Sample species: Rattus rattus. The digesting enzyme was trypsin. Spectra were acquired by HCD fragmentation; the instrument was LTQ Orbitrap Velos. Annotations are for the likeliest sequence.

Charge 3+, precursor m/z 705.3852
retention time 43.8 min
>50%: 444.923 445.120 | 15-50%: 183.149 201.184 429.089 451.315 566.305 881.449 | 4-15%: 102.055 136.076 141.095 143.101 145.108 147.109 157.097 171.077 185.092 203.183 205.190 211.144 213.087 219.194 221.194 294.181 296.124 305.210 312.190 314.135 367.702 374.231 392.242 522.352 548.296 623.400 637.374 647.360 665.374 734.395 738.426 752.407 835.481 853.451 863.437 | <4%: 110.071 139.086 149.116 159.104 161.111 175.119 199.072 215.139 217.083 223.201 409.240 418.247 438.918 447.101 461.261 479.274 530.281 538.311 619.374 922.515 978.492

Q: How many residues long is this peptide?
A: 15 amino acid residues.

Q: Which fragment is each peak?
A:
- y(1), 451.32
- y(2), 522.35
- y(3), 623.40
- y(4), 738.43
- y(5), 835.48
- y(5)(2+), 418.25
- y(6), 922.52
- b(1), 392.24
- b(2), 479.27
- b(3), 566.31
- b(4), 665.37
- b(5), 752.41
- b(6), 881.45
- b(7), 978.49
- y(5)-H2O(2+), 409.24
- b(2)-H2O, 461.26
- b(3)-H2O, 548.30
- b(4)-H2O, 647.36
- b(5)-H2O, 734.40
- b(6)-H2O, 863.44
- a(3), 538.31
- a(4), 637.37
- a(6), 853.45
- internal PLT-H2O, 294.18
- internal SEP-H2O, 296.12
- internal PLT, 312.19
- internal SEP, 314.14
- immonium E, 102.06
- whole tag, 305.21

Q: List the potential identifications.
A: [+304.2054]-SSSVSEPLTSPDTAK[+304.2054]
Estimated confidence: confident

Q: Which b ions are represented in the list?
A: b1, b2, b3, b4, b5, b6 and b7.